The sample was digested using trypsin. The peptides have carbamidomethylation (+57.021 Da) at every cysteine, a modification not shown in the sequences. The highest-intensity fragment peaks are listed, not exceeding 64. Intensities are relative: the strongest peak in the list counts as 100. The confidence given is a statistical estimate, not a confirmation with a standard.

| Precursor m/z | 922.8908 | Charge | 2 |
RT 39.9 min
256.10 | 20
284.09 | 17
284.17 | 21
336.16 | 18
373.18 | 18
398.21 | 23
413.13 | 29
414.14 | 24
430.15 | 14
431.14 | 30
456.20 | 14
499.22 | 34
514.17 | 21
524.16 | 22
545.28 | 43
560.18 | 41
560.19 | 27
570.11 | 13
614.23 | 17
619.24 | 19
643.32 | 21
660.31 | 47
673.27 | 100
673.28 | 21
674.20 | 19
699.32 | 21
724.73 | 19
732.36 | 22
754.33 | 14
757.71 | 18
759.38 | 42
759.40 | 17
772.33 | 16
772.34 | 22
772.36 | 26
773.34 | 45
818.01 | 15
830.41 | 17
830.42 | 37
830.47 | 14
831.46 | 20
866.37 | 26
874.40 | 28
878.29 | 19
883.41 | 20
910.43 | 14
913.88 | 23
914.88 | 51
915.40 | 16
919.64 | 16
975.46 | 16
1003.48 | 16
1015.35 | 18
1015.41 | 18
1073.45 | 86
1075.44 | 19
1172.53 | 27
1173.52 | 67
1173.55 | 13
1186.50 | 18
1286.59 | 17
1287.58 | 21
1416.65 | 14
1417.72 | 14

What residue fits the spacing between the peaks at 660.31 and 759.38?
The step is 99.07; valine (V) has residue mass 99.07 and matches it.

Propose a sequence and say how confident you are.
DGEEEIVY[Phospho]AVDFNHK
Probability correct: 0.99

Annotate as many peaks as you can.
673.27: b(6)
1073.45: y(8)
660.31: y(5)
545.28: y(4)
759.38: y(6)
560.18: b(5)
431.14: b(4)
413.13: b(4)-H2O
1172.53: y(9)
414.14: internal VY[Phospho]A
913.88: p-H2O++
398.21: y(3)
772.34: y(12)++
284.17: y(2)
699.32: y(11)-NH3++
1015.35: b(8)
284.09: b(3)-H2O
830.41: y(7)
772.33: b(7)
754.33: b(7)-H2O

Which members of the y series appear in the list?
y2, y3, y4, y5, y6, y7, y8, y9 and y12.

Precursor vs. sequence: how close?
The theoretical m/z is 922.8906, which gives an error of +0.3 ppm.